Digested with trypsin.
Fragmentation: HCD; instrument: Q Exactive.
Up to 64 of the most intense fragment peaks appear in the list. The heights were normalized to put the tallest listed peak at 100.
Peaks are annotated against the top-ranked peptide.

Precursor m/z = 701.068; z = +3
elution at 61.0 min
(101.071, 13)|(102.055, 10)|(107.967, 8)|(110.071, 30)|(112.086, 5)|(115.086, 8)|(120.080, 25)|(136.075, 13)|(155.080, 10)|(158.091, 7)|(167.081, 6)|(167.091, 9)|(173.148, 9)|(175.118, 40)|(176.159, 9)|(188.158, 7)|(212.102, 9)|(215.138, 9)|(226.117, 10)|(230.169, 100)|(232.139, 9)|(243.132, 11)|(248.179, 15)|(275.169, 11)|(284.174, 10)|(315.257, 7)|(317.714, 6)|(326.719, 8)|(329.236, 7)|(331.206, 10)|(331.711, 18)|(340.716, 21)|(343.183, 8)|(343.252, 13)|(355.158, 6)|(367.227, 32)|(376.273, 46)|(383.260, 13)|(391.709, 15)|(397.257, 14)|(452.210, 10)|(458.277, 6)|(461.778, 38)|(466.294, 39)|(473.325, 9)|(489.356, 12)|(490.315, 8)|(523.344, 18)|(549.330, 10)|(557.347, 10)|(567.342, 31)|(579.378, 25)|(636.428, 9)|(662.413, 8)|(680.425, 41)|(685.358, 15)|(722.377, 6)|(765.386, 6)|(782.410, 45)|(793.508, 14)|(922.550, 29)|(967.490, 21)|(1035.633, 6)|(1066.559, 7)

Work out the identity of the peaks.
y1 +R (175.118); y2 +G (232.139); y3 +V (331.206); y6 +PQE (685.358); y6(2+) (343.183); y7 +P (782.410); y7(2+) (391.709); y9 +GQ (967.490); y10 +V (1066.559); b1 +[+229.1629]-H (367.227); b2 +V (466.294); b3 +T (567.342); b3(2+) (284.174); b4 +I (680.425); b4(2+) (340.716); b5 +I (793.508); b5(2+) (397.257); b6 +E (922.550); b6(2+) (461.778); b7 +L (1035.633); y1-NH3 (158.091); y7-NH3 (765.386); b3-H2O (549.330); b3-H2O(2+) (275.169); b4-H2O (662.413); b4-H2O(2+) (331.711); int. TI (215.138); int. QP (226.117); int. IE (243.132); int. PQE (355.158); int. PPQE (452.210); immonium Q (101.071); immonium E (102.055); immonium H (110.071); immonium R-NH3 (112.086); tag ion (230.169)

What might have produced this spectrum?
[+229.1629]-HVTIIELVGQPPQEVGR (prob. 0.99)